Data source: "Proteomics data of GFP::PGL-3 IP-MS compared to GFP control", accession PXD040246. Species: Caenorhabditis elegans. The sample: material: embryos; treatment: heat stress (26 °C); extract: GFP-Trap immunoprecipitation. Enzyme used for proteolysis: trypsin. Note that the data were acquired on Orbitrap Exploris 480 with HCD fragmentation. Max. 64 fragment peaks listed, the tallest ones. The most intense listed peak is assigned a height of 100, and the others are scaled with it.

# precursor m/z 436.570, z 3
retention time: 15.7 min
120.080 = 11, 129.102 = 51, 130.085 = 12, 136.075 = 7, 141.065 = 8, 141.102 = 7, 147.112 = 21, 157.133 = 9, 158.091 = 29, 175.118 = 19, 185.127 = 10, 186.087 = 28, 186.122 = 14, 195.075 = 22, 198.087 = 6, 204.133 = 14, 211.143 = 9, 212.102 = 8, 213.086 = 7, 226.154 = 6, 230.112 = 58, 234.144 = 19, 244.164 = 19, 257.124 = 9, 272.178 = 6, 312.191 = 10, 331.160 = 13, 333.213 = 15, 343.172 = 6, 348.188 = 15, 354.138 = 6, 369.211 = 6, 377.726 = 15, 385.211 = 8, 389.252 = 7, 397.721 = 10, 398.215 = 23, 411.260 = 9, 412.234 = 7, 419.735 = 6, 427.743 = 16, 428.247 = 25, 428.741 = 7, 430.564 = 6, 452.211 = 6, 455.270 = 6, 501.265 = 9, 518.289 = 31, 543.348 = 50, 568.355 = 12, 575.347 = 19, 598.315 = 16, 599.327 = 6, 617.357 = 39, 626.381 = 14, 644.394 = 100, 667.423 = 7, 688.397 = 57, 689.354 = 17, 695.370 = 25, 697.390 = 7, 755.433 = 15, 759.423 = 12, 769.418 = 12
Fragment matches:
m/z 147.112: y_1
m/z 244.164: y_2
m/z 501.265: y_5
m/z 598.315: y_6
m/z 695.370: y_7
m/z 348.188: y_7^2
m/z 412.234: y_8^2
m/z 129.102: y_1-H2O
m/z 130.085: y_1-NH3
m/z 226.154: y_2-H2O
m/z 354.138: b_3-H2O
m/z 430.564: precursor-H2O^3
Best match: QNELKPPGAEPK
Probability correct: 90%
Modified residues: none
Molecular formula: C57H94N16O19
Monoisotopic mass: 1306.6881 Da
Intensity explained: 18%
Cleavages seen: 6 of 11
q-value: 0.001
From protein: Abnormal embryogenesis protein 30 (emb-30, P34441)
Protein's organism: Caenorhabditis elegans
Order not fixed by the main ion series: Q1-L4, G8-E10